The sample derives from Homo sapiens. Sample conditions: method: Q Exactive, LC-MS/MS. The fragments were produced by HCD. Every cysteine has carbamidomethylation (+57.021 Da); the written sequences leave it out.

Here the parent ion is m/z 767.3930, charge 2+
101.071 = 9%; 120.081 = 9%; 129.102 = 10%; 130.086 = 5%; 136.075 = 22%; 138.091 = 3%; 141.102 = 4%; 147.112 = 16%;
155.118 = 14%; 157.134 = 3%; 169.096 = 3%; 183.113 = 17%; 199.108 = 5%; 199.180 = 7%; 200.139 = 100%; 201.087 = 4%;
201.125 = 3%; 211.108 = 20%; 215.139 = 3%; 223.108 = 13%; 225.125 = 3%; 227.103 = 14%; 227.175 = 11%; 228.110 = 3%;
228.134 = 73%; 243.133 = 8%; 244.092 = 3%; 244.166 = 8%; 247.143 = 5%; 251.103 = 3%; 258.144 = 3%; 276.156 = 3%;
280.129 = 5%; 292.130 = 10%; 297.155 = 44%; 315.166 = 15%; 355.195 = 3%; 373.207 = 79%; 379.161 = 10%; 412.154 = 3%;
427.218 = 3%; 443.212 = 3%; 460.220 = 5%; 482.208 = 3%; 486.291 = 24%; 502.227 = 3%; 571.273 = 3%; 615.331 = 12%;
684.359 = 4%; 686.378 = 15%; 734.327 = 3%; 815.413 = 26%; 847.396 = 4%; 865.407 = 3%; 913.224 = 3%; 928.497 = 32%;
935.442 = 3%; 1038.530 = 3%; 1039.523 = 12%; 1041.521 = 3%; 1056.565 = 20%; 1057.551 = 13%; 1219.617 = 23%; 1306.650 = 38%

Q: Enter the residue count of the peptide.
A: Peptide length = 13 residues.

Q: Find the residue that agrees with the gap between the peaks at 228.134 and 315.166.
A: The separation is 87.032, consistent with serine (S) at residue mass 87.032.

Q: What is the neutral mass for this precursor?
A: In daltons, 1532.771, from (m/z − 1.00728) × 2.

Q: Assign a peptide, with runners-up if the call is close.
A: NLSYQLEAELPEK
Conf.: 99%

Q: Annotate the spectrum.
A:
| m/z | ion |
|---|---|
| 200.14 | a2 |
| 373.21 | y3 |
| 228.13 | b2 |
| 297.16 | b3-18 |
| 1306.65 | y11 |
| 928.50 | y8 |
| 815.41 | y7 |
| 486.29 | y4 |
| 1219.62 | y10 |
| 136.08 | imm Y |
| 211.11 | b2-17 |
| 1056.57 | y9 |
| 147.11 | y1 |
| 315.17 | b3 |
| 227.10 | int. PE |
| 223.11 | int. SY-28 |
| 615.33 | y5 |
| 1039.52 | y9-17 |
| 129.10 | y1-18 |
| 379.16 | int. SYQ |
| 292.13 | int. YQ |
| 101.07 | imm Q |
| 243.13 | int. LE |
| 199.11 | int. PE-28 |
| 130.09 | y1-17 |
| 460.22 | b4-18 |
| 201.09 | int. EA |
| 276.16 | y2 |
| 251.10 | int. SY |
| 215.14 | int. LE-28 |
| 225.13 | int. LE-18 |
| 355.20 | y3-18 |
| 258.14 | y2-18 |
| 443.21 | int. LEAE |

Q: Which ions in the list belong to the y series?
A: y1, y2, y3, y4, y5, y7, y8, y9, y10 and y11.

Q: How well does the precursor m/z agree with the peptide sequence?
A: Calculated m/z 767.3934 implies an error of -0.5 ppm.

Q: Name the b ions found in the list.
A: b2 and b3.